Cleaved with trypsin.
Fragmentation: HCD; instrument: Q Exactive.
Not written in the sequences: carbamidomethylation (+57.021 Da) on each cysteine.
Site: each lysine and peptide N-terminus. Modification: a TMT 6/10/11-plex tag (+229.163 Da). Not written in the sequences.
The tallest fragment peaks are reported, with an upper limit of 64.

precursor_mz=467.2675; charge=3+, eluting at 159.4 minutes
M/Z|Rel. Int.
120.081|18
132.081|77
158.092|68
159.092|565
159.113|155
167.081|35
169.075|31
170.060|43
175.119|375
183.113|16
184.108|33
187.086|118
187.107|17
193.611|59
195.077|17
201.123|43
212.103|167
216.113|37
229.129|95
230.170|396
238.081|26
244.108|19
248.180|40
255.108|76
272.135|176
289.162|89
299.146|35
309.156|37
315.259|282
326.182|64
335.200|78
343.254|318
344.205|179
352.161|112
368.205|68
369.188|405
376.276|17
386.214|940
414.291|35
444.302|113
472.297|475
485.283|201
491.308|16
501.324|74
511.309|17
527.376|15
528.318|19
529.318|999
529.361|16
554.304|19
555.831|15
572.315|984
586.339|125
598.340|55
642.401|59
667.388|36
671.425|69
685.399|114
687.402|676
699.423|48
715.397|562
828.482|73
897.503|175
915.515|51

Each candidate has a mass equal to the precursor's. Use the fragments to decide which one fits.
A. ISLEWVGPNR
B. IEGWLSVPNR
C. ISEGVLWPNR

IEGWLSVPNR, listed as B. b and y ions with a match: 5 for A, 13 for B and 5 for C.

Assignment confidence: 0.99
Marked peaks:
175.12,y1
289.16,y2
386.21,y3
193.61,y3(2+)
485.28,y4
572.32,y5
685.40,y6
343.25,b1
472.30,b2
529.32,b3
715.40,b4
828.48,b5
915.52,b6
158.09,y1-17
272.14,y2-17
368.21,y3-18
369.19,y3-17
554.30,y5-18
667.39,y6-18
511.31,b3-18
897.50,b6-18
315.26,a1
444.30,a2
501.32,a3
687.40,a4
159.11,internal SV-28
183.11,internal LS-18
184.11,internal PN-28
187.11,internal SV
201.12,internal LS
212.10,internal PN
216.11,internal GW-28
244.11,internal GW
159.09,imm(W)
230.17,whole tag